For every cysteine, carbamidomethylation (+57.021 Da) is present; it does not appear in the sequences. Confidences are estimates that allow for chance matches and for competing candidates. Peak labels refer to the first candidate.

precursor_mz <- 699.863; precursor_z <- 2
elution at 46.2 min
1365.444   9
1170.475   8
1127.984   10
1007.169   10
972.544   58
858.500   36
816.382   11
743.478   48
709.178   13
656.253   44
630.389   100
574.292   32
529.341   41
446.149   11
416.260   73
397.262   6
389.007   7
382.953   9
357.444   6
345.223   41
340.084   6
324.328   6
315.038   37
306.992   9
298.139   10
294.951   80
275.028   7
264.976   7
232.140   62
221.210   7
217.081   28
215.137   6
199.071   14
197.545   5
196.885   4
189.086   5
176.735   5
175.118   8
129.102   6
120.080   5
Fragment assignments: {"175.118": "y1", "232.140": "y2", "345.223": "y3", "416.260": "y4", "529.341": "y5", "630.389": "y6", "743.478": "y7", "858.500": "y8", "972.544": "y9", "298.139": "b3", "656.253": "b6", "189.086": "int(SE-CO)", "199.071": "int(SE-H2O)", "215.137": "int(LT)", "217.081": "int(SE)", "446.149": "int(SEND)"}
Match: [Gln->pyro-Glu]-QVSENDLTLALGR
Conf.: 99%
Mods: cyclisation to pyroglutamate on the N-terminus
Theoretical neutral mass: 1397.7151 Da
Share of listed intensity explained: 66%
Cleavages seen: 10 of 12

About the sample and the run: The specimen is from Homo sapiens. The fragments were produced by HCD.